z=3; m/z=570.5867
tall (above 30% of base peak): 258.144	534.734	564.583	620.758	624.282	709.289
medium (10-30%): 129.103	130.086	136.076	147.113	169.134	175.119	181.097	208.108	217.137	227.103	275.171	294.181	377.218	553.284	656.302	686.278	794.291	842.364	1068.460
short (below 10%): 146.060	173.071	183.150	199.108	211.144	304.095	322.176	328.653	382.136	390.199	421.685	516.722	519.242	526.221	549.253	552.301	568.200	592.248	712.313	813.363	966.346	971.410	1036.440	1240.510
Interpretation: QPLMGDPEGEHEDQK 0.99
Monoisotopic mass: 1708.7363 Da; Mass error: +1.2 ppm; Bond coverage: 11 of 14; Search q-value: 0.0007; Taxon: Mus musculus; Observed mass: 1708.738 Da
Ion assignments:
| m/z | ion |
|---|---|
| 534.734 | y9++ |
| 624.282 | b6-H2O |
| 709.289 | b13-H2O++ |
| 620.758 | y11++ |
| 258.144 | y2-NH3 |
| 564.583 | p-H2O+++ |
| 129.103 | y1-H2O |
| 275.171 | y2 |
| 842.364 | y7 |
| 208.108 | b2-H2O |
| 686.278 | y12++ |
| 1068.460 | y9 |
| 147.113 | y1 |
| 130.086 | y1-NH3 |
| 656.302 | y5 |
| 227.103 | int(PE) |
| 199.108 | int(PE-CO) |
| 322.176 | b3-NH3 |
| 526.221 | y9-NH3++ |
| 592.248 | y10++ |
| 971.410 | y8 |
| 1036.440 | b10-H2O |
| 183.150 | int(PL-CO) |
| 304.095 | int(MGD) |
| 211.144 | int(PL) |
| 382.136 | int(HED) |
| 390.199 | y3 |
| 328.653 | y5++ |
| 519.242 | y4 |
| 1240.510 | y11 |
| 421.685 | y7++ |

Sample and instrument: The analysed material came from Mus musculus. Enzymatic digestion was performed using trypsin. Instrument: Q Exactive.